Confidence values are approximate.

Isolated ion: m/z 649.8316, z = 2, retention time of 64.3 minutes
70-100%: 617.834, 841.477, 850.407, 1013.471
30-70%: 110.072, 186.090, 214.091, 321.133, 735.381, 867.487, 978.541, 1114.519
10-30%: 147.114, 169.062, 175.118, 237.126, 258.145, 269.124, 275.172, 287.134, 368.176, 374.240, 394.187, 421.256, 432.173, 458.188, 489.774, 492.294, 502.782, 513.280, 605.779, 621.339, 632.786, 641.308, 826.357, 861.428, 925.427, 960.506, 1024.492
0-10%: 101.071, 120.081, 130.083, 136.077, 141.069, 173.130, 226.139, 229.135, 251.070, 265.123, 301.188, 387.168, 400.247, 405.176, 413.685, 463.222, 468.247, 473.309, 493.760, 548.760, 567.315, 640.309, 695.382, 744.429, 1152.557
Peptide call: [Delta:H(2)C(2)]-FM[Oxidation]HPDGVVVQK (confidence 80%)
Peak assignments: imm Q 101.07, imm H 110.07, imm F 120.08, y(1) 147.11, y(2)-NH3 258.15, y(2) 275.17, b(2) 321.13, y(3) 374.24, b(3)-CH4SO 394.19, b(7)++ 413.69, b(3) 458.19, b(8)++ 463.22, internal PDGVV 468.25, y(4) 473.31, y(9)++ 489.77, internal PDGVVV 567.32, precursor-CH4SO++ 617.83, y(7) 744.43, b(7) 826.36, y(8) 841.48, b(8)-CH4SO 861.43, b(8) 925.43, y(9) 978.54, b(9) 1024.49, b(10) 1152.56

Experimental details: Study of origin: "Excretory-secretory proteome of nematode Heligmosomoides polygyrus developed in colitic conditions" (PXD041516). Origin (species): Heligmosomoides polygyrus bakeri. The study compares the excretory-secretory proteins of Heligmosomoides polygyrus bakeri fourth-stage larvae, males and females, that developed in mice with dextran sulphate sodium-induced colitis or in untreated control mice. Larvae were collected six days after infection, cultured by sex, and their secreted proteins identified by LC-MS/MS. Protease: trypsin. Instrument for these spectra: LTQ Orbitrap Elite.